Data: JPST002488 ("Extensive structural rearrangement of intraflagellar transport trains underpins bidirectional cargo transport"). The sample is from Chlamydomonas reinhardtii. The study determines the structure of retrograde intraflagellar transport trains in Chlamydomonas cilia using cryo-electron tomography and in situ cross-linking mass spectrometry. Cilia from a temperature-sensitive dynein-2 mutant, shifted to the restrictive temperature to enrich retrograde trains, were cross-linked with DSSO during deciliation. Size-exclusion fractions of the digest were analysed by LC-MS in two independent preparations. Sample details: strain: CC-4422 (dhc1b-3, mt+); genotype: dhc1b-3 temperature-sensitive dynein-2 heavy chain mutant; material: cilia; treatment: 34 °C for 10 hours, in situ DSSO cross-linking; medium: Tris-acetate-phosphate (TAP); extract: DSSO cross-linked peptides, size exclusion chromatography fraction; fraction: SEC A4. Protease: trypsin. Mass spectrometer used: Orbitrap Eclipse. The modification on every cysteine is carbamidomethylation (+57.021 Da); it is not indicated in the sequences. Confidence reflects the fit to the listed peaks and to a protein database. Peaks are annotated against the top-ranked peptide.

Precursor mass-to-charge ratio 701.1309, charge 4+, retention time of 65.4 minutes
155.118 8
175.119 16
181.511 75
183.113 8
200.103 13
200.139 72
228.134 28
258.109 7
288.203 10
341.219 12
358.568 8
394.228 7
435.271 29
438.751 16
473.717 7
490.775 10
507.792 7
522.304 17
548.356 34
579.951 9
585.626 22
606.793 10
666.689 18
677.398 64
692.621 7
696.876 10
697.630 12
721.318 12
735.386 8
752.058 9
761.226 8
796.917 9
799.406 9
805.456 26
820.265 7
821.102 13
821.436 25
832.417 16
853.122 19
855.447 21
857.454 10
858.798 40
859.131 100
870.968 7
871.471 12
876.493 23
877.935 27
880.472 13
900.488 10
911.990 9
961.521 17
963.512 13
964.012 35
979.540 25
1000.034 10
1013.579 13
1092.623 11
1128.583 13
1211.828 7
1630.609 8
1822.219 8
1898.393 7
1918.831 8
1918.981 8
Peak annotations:
m/z 175.119: y1
m/z 200.103: int(QA)
m/z 200.139: a2
m/z 228.134: b2
m/z 258.109: int(QE)
m/z 288.203: y2
m/z 341.219: b3
m/z 394.228: y6-H2O²⁺
m/z 435.271: y3
m/z 438.751: y7²⁺
m/z 548.356: y4
m/z 677.398: y5
m/z 696.876: prec-NH3⁴⁺
m/z 752.058: b20³⁺
m/z 805.456: y6
m/z 821.102: y21³⁺
m/z 821.436: y21³⁺ isotope
m/z 855.447: y14²⁺
m/z 858.798: y22³⁺
m/z 859.131: y22³⁺ isotope
m/z 870.968: b15²⁺
m/z 871.471: b15²⁺ isotope
m/z 876.493: y7
m/z 880.472: b8
m/z 911.990: y15²⁺
m/z 961.521: y16²⁺
m/z 963.512: b17²⁺
m/z 979.540: b9
m/z 1092.623: b10
Suggested sequence: NLLSAHIMVLLEKDYGQAQELFLR (0.99)
Modifications: none; Molecular formula: C127H205N33O36S; Mass error: -0.0 ppm; Bonds covered: 13 of 23; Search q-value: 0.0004; Taxon: Chlamydomonas reinhardtii; Neutral mass: 2800.494 Da